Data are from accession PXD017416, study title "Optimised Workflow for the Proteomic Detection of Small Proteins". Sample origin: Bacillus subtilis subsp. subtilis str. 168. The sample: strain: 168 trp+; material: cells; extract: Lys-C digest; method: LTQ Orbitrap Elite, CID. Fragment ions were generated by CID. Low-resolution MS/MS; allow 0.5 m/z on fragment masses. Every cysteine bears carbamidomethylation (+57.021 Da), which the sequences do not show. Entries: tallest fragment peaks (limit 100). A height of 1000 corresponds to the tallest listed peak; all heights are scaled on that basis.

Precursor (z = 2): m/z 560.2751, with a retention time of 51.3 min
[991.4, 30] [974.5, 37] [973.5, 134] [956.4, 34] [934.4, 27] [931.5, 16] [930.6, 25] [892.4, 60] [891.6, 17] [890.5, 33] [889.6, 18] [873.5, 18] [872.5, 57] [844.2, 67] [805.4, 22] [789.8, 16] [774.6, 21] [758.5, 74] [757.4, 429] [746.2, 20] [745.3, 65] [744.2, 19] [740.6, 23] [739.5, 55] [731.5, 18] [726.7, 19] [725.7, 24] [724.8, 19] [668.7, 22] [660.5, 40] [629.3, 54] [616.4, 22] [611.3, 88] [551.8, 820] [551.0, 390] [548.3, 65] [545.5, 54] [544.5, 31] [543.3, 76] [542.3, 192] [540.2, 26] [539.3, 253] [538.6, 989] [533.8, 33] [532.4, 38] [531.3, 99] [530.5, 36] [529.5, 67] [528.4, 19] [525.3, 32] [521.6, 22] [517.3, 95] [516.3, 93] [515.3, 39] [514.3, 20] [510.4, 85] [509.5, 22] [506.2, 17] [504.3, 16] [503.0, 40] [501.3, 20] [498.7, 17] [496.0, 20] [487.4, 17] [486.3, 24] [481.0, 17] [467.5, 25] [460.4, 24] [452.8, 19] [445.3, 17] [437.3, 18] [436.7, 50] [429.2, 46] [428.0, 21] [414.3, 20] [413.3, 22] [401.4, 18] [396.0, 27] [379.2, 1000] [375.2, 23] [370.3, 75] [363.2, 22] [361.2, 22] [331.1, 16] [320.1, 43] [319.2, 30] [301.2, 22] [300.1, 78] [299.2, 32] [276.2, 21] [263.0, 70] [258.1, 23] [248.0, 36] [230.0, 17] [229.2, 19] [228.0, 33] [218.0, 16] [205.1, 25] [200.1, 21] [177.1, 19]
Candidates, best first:
- [+43.0058]-GFDPERVEK: fairly high, 90%
Molecular formula: C48H74N14O17 | Monoisotopic mass: 1118.5356 Da | Precursor error: +0.0 ppm | Explained intensity: 36% | Backbone bonds with an ion: 7 of 8 | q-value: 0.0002 | Neutral mass: 1118.536 Da | Order not shown by the fragments: P4-E5
Fragment annotation:
ion	m/z
b2	248.0
y2-H2O	258.1
y2	276.2
b3	363.2
y3	375.2
y6++	379.2
y8++	510.4
y4	531.3
y4 13C	532.4
prec-H2O++	551.0
b6	745.3
b6 13C	746.2
y6	757.4
y6 13C	758.5
b7	844.2
y7	872.5
y7 13C	873.5
b8-NH3	956.4
b8	973.5
b8 13C	974.5